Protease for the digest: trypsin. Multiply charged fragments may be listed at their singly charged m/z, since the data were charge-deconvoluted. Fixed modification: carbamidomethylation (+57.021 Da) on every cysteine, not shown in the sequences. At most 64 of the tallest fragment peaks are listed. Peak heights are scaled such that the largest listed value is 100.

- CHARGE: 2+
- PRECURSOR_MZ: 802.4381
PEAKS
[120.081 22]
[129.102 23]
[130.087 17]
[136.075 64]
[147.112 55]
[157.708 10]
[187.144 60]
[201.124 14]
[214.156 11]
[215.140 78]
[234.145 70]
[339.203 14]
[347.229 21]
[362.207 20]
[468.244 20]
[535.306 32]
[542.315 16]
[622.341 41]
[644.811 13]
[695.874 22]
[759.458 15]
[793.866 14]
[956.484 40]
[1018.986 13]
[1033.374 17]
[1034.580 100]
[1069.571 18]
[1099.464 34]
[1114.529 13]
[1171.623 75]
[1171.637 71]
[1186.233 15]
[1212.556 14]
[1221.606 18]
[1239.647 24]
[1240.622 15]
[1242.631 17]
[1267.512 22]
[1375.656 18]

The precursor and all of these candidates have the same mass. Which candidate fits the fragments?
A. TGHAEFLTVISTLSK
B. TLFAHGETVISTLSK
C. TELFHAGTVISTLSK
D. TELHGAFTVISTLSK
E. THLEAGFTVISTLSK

B fits best. Matched b and y fragment ions: 6 for A, 10 for B, 6 for C, 6 for D and 6 for E.

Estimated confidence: very high
Matched peaks: 147.112 y1 +K; 234.145 y2 +S; 347.229 y3 +L; 535.306 y5 +ST; 1034.580 y10; 1171.637 y11 +H; 215.140 b2 +TL; 362.207 b3 +F; 956.484 b9; 1069.571 b10 +I; 129.102 y1-H2O; 130.087 y1-NH3; 1239.647 b12-H2O; 187.144 a2; 201.124 int(TV); 120.081 imm(F)